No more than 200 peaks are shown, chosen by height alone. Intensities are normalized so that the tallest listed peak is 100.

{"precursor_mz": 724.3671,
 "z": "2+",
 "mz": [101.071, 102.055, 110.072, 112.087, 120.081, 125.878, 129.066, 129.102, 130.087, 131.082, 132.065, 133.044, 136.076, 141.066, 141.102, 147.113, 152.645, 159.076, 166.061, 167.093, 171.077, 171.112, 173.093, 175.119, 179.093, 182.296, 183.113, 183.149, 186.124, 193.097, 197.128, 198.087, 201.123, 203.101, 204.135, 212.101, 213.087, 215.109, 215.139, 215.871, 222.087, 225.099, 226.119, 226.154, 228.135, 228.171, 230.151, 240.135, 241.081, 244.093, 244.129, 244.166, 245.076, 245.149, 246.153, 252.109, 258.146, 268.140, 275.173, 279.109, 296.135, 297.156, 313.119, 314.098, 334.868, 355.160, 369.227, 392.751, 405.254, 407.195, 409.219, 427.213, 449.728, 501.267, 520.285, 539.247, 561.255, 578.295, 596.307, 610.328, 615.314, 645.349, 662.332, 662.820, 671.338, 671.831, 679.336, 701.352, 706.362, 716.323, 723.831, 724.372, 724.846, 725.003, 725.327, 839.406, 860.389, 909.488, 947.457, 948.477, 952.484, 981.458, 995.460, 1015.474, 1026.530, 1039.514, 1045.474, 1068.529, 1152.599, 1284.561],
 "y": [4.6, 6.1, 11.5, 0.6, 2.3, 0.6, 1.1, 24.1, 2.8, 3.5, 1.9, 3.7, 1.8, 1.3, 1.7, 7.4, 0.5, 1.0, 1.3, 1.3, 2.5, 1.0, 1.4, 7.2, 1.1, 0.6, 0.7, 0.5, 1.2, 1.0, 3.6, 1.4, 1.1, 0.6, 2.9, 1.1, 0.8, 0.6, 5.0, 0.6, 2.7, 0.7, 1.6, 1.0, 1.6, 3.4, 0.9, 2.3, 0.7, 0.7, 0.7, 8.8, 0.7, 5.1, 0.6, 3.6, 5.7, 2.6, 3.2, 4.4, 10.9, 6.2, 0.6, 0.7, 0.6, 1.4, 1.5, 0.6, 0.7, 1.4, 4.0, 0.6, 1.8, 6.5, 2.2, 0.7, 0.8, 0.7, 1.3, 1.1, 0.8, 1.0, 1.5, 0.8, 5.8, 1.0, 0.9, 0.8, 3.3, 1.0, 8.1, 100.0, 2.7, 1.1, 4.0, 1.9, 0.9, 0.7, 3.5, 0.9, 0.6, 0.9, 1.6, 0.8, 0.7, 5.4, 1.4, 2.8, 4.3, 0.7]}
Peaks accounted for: y1 = 147.113 | y2 = 275.173 | y4 = 501.267 | y5 = 615.314 | y7 = 839.406 | y8 = 952.484 | y9 = 1039.514 | y10 = 1152.599 | b1 = 159.076 | b2 = 296.135 | b3 = 409.219 | b8 = 947.457 | y1-H2O = 129.102 | y1-NH3 = 130.087 | y2-NH3 = 258.146 | a1 = 131.082 | a2 = 268.140 | parent^2+ = 724.372 | int(PEQ) = 355.160 | imm Q = 101.071 | imm E = 102.055 | imm H = 110.072
ID: (+57.02)-THLSLSHNPEQK - 0.70; or TH(+57.02)LSLSHNPEQK - 0.10
The peaks do not settle the modification site.

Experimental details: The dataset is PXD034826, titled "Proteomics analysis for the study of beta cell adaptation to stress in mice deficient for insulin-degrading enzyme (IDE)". Source species: Mus musculus. Recorded for this sample: strain: NOD; material: pancreatic islets. The enzyme used for digestion was trypsin. Data were collected on timsTOF. The peak lists were processed by MaxQuant, which moves fragments of known charge to their 1+ m/z.